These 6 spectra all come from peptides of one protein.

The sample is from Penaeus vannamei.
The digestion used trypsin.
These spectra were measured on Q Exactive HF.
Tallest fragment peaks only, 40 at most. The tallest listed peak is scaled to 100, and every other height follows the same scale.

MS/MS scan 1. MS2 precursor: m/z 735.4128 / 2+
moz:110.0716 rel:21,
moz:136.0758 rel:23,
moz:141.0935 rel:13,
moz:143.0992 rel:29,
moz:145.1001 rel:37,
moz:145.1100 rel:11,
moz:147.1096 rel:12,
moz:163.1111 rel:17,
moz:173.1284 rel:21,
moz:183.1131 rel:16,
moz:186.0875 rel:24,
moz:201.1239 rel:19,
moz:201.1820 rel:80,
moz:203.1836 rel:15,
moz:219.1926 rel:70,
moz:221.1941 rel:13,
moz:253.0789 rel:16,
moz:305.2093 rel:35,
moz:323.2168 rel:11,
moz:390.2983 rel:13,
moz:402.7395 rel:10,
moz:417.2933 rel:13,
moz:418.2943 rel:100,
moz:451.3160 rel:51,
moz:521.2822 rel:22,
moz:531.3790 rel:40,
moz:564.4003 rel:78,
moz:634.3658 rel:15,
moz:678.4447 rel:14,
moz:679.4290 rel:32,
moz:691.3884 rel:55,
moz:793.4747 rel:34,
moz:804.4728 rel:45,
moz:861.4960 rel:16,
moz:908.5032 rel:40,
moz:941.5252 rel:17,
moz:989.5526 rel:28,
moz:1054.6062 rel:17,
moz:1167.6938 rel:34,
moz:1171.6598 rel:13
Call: (+304.21)-TDLGIGQVTVY (very high)
Peak identities:
521.2822 → b2+ +(+304.21)-TD
634.3658 → b3+ +L
691.3884 → b4+ +G
804.4728 → b5+ +I
861.4960 → b6+ +G
989.5526 → b7+ +Q
1171.6598 → b9-H2O+
136.0758 → imm Y
305.2093 → intact tag

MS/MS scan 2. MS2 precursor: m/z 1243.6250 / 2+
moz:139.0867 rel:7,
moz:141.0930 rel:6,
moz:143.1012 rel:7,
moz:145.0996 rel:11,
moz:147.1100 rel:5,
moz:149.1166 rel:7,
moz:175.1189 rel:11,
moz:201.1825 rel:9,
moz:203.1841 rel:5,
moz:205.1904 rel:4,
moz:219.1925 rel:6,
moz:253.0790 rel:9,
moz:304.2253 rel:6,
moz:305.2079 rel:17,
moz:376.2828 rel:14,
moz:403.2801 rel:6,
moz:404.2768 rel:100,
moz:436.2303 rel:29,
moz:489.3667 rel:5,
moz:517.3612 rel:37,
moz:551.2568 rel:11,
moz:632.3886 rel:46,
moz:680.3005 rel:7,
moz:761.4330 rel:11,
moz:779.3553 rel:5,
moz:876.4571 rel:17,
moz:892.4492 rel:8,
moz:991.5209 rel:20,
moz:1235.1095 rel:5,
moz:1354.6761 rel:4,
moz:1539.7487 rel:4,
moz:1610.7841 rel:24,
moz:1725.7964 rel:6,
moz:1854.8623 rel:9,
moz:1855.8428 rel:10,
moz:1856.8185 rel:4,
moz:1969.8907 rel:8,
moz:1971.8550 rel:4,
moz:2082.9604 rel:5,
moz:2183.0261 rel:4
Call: (+304.21)-VIN(+0.98)EN(+0.98)AGQTFDVLVEDFNR (very high)
Peak identities:
175.1189 → y1+ +R
436.2303 → y3+ +FN
551.2568 → y4+ +D
680.3005 → y5+ +E
779.3553 → y6+ +V
892.4492 → y7+ +L
991.5209 → y8+ +V
1354.6761 → y11+ +TFD
1539.7487 → y13+ +GQ
1610.7841 → y14+ +A
1725.7964 → y15+ +N(+0.98)
1854.8623 → y16+ +E
1969.8907 → y17+ +N(+0.98)
2082.9604 → y18+ +I
404.2768 → b1+ +(+304.21)-V
517.3612 → b2+ +I
632.3886 → b3+ +N(+0.98)
761.4330 → b4+ +E
876.4571 → b5+ +N(+0.98)
376.2828 → a1+
489.3667 → a2+
1235.1095 → p-NH3++

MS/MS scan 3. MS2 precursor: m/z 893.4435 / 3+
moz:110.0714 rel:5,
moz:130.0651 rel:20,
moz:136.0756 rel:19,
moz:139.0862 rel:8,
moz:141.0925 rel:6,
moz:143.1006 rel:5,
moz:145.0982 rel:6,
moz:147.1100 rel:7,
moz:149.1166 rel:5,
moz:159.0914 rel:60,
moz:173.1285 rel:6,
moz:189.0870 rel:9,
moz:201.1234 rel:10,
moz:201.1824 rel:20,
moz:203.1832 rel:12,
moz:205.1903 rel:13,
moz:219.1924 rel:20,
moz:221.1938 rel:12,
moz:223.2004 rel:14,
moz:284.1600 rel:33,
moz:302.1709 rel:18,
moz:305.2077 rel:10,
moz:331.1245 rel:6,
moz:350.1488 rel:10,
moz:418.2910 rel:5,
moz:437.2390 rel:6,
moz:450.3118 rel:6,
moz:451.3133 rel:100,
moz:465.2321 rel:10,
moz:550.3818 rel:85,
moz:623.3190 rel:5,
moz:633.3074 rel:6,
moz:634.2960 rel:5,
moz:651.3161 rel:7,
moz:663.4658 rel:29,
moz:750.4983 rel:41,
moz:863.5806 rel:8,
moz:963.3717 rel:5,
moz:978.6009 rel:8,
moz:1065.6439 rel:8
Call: TSIYWTESETNDWSDLSLVK(+304.21) (very high)
Peak identities:
451.3133 → y1+ +K(+304.21)
550.3818 → y2+ +V
663.4658 → y3+ +L
750.4983 → y4+ +S
863.5806 → y5+ +L
978.6009 → y6+ +D
1065.6439 → y7+ +S
189.0870 → b2+ +TS
302.1709 → b3+ +I
465.2321 → b4+ +Y
651.3161 → b5+ +W
284.1600 → b3-H2O+
633.3074 → b5-H2O+
437.2390 → a4+
623.3190 → a5+
173.1285 → int. SI-CO
201.1234 → int. SI
331.1245 → int. TND
350.1488 → int. YW
136.0756 → imm Y
159.0914 → imm W

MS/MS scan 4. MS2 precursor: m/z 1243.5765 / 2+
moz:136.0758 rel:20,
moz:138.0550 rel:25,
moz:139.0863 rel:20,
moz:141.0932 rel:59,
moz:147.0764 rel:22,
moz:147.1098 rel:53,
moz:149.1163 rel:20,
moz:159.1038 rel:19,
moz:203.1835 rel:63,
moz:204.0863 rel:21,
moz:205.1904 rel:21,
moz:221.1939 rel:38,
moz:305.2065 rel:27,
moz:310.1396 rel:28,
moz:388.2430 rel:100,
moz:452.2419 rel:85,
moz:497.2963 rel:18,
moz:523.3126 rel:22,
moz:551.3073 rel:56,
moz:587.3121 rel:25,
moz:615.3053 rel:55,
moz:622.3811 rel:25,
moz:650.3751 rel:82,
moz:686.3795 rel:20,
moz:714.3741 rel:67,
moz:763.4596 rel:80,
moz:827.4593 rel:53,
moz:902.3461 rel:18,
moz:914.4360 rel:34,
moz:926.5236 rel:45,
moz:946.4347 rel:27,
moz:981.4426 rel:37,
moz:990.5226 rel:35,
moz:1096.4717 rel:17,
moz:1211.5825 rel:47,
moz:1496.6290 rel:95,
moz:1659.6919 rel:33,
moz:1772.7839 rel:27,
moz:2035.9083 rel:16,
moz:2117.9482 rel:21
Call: (+304.21)-M(+15.99)YVLYPSSEDRDDWVYQ (very high)
Peak identities:
147.0764 → y1+ +Q
310.1396 → y2+ +Y
981.4426 → y7+
1096.4717 → y8+ +D
1496.6290 → y12+
1659.6919 → y13+ +Y
1772.7839 → y14+ +L
452.2419 → b1+ +(+304.21)-M(+15.99)
615.3053 → b2+ +Y
714.3741 → b3+ +V
827.4593 → b4+ +L
990.5226 → b5+ +Y
946.4347 → b13++
926.5236 → b5-CH4SO+
587.3121 → a2+
686.3795 → a3+
1211.5825 → p-CH4SO++
136.0758 → imm Y

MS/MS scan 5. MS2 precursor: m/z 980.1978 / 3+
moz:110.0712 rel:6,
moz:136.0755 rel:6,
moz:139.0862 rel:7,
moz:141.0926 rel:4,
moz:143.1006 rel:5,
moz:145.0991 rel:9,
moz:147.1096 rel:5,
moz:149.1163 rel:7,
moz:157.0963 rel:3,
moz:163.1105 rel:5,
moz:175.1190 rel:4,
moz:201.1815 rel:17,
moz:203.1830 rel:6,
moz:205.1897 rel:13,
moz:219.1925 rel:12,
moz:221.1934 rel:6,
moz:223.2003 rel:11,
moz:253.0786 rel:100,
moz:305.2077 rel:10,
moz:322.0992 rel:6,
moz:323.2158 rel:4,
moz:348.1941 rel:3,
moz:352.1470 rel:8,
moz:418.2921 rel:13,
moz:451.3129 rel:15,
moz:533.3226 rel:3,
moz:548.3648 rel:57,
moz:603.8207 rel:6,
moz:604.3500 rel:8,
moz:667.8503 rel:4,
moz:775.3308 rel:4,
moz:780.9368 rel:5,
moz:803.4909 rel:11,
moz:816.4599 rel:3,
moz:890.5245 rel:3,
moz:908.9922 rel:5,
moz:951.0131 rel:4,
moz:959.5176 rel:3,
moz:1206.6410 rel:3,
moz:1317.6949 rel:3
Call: (+304.21)-IADSFRPN(+0.98)QILAGQTMSPGTPK(+304.21) (high)
Peak identities:
451.3129 → y1+ +K(+304.21)
548.3648 → y2+ +P
803.4909 → y5+ +PGT
890.5245 → y6+ +S
418.2921 → b1+ +(+304.21)-I
604.3500 → b3+ +AD
1206.6410 → b8+
603.8207 → b8++
667.8503 → b9++ +Q
780.9368 → b11++ +IL
816.4599 → b12++ +A
908.9922 → b14++ +GQ
959.5176 → b15++ +T
1317.6949 → b9-NH3+
951.0131 → b15-NH3++

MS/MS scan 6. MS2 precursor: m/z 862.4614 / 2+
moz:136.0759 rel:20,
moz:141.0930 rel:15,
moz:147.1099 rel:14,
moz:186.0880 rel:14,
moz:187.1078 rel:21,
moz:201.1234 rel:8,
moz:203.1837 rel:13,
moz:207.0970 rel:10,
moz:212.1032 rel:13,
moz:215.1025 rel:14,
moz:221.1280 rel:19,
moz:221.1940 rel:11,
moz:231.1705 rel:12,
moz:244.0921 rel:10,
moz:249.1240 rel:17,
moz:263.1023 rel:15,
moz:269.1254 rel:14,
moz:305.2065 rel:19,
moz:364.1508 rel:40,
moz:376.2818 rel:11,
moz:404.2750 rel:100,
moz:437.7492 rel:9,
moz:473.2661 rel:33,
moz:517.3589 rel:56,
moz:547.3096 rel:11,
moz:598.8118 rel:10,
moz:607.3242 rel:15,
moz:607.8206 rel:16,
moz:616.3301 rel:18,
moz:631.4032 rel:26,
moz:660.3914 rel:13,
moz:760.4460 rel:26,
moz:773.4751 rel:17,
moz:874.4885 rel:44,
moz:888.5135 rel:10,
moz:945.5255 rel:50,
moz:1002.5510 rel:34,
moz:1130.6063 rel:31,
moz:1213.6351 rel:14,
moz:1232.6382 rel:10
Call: (+304.21)-VINENAGQTFDVL (very high)
Peak identities:
231.1705 → y2+ +VL
404.2750 → b1+ +(+304.21)-V
517.3589 → b2+ +I
631.4032 → b3+ +N
760.4460 → b4+ +E
874.4885 → b5+ +N
945.5255 → b6+ +A
1002.5510 → b7+ +G
1130.6063 → b8+ +Q
1213.6351 → b9-H2O+
376.2818 → a1+
186.0880 → int. NA
187.1078 → int. DV-CO
215.1025 → int. DV
221.1280 → int. TF-CO
244.0921 → int. NE
249.1240 → int. TF
263.1023 → int. FD
364.1508 → int. TFD

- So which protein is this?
  VCBS repeat-containing protein (C7M84_000902, A0A423TV81).

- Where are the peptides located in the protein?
  TSIYWTESETNDWSDLSLVK (205-224), VINENAGQTFDVL (227-239), VINENAGQTFDVLVEDFNR (227-245), TDLGIGQVTVY (258-268), IADSFRPNQILAGQTMSPGTPK (284-305), MYVLYPSSEDRDDWVYQ (338-354).

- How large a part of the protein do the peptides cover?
  Of 399 residues, they cover 89 (22%).